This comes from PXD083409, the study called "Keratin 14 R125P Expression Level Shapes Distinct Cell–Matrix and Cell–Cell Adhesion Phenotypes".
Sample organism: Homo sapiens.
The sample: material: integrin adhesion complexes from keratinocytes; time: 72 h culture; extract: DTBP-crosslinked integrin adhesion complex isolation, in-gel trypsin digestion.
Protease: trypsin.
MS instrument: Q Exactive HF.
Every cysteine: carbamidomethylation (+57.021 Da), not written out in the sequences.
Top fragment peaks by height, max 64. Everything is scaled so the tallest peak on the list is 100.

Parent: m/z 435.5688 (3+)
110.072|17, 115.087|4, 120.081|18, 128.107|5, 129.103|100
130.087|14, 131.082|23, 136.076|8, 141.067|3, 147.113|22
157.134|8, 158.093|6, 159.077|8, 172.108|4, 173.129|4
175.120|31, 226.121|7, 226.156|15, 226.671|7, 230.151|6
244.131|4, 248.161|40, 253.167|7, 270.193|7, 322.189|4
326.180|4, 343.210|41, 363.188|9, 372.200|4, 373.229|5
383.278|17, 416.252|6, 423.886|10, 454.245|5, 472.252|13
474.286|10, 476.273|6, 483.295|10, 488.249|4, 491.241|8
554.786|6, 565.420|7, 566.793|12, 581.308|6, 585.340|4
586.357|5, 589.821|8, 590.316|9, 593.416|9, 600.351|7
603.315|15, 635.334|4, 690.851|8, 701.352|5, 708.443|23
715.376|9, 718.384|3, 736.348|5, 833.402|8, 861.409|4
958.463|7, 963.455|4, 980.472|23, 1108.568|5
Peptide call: VPKFDQNLDTK 0.99
Molecular formula: C58H93N15O19; Calculated monoisotopic mass: 1303.6772 Da; Mass error: +5.6 ppm; Cleavages seen: 9 of 10; Protein match: Cathepsin L2 (CTSV, O60911); Observed mass: 1303.685 Da; Specificity: one end was not made by the enzyme
Assigned peaks: {"147.113": "y1", "248.161": "y2", "363.188": "y3", "476.273": "y4", "590.316": "y5", "833.402": "y7", "980.472": "y8", "1108.568": "y9", "554.786": "y9²⁺", "603.315": "y10²⁺", "715.376": "b6", "129.103": "y1-H2O", "130.087": "y1-NH3", "230.151": "y2-H2O", "701.352": "y6-NH3", "488.249": "int(PKFD)", "120.081": "imm F"}